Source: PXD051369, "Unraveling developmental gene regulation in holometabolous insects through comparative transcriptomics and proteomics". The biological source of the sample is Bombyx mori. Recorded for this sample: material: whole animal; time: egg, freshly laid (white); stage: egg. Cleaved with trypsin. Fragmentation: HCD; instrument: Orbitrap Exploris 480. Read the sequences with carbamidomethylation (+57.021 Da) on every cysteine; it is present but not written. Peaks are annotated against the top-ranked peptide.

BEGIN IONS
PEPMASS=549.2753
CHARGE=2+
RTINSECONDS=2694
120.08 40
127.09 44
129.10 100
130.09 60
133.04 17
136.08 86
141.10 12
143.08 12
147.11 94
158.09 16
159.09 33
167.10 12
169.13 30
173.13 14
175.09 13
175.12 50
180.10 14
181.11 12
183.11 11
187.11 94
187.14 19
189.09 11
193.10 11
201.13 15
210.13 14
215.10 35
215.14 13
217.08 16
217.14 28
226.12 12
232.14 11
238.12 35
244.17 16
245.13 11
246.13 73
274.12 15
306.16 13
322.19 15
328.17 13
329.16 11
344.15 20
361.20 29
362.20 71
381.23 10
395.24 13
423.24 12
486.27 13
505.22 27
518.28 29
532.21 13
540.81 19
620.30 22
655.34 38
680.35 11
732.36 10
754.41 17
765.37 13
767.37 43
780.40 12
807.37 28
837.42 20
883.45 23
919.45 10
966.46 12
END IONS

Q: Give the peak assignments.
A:
| m/z | ion |
|---|---|
| 147.11 | y1 +K |
| 518.28 | y5 |
| 655.34 | y6 +H |
| 328.17 | y6(2+) |
| 754.41 | y7 +V |
| 883.45 | y8 +E |
| 215.10 | b2 +DV |
| 344.15 | b3 +E |
| 765.37 | b8 |
| 129.10 | y1-H2O |
| 130.09 | y1-NH3 |
| 187.11 | a2 |
| 159.09 | W immonium |

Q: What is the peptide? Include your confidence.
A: DVEVHGGAWK, high, 99%

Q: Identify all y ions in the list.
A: y1, y5, y6, y7 and y8.

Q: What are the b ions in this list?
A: b2, b3 and b8.

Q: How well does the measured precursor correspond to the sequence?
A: Theoretical m/z = 549.2724, thus error = +5.4 ppm.

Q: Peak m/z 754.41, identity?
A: Peak m/z 754.41 -> y7: the last 7 residues (VHGGAWK), charge 1+.